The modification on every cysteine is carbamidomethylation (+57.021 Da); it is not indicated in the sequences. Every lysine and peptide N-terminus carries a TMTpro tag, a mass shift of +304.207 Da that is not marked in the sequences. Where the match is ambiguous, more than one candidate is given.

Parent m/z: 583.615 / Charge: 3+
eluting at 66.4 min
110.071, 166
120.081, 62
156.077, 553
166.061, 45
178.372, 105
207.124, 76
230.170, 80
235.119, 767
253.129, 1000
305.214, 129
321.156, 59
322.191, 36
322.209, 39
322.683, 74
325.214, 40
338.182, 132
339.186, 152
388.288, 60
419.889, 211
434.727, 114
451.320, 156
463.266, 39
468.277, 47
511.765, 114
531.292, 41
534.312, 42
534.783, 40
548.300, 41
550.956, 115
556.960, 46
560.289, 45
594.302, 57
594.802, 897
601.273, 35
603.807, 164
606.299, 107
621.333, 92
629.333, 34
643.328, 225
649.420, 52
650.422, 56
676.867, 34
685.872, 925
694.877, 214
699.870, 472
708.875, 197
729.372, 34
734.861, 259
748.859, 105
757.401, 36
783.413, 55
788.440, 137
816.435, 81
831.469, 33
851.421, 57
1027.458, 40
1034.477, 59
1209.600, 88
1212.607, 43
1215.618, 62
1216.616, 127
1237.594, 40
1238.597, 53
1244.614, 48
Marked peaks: 156.077 y1 +H | 253.129 y2 +P | 463.266 y4 +PL | 468.277 b1 +Y | 434.727 b4^2 +DER | 511.765 b6^2 +PG | 560.289 b7^2 +P | 748.859 b10^2 +S(ph)PL | 235.119 y2-H2O | 783.413 y8-H3PO4 | 534.783 y10-H3PO4^2 | 851.421 b4-NH3 | 594.802 b8-H3PO4^2 | 643.328 b9-H3PO4^2 | 699.870 b10-H3PO4^2 | 550.956 p-H3PO4^3 | 110.071 Imm-H | 305.214 cleaved tag
Matches:
#1 YDERPGPS(ph)PLPH (prob. 99%)
Elemental formula: C69[13C]7H115N18[15N]2O25P
Intensity explained: 52%
Source protein: U1 small nuclear ribonucleoprotein 70 kDa (Snrnp70, Q62376)
Residues: 219-230
Species: Mus musculus
Cleavage: one end was not made by the enzyme
Order taken from the database: D2-R4, P5-G6, P9-L10

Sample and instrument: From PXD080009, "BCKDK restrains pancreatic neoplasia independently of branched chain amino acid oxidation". Material from Mus musculus was analysed. Mouse pancreas tissue from a KRAS G12D PanIN model was analysed to study the role of BCKDK and BCKDH complex loss in pancreatic neoplasia. Phosphopeptides were enriched and quantified with TMT 16-plex labelling. Sample details: material: pancreas tissue; extract: phosphopeptide enrichment (Fe-NTA). Proteolytic enzyme: trypsin. Which instrument and fragmentation? Orbitrap Fusion Lumos and HCD.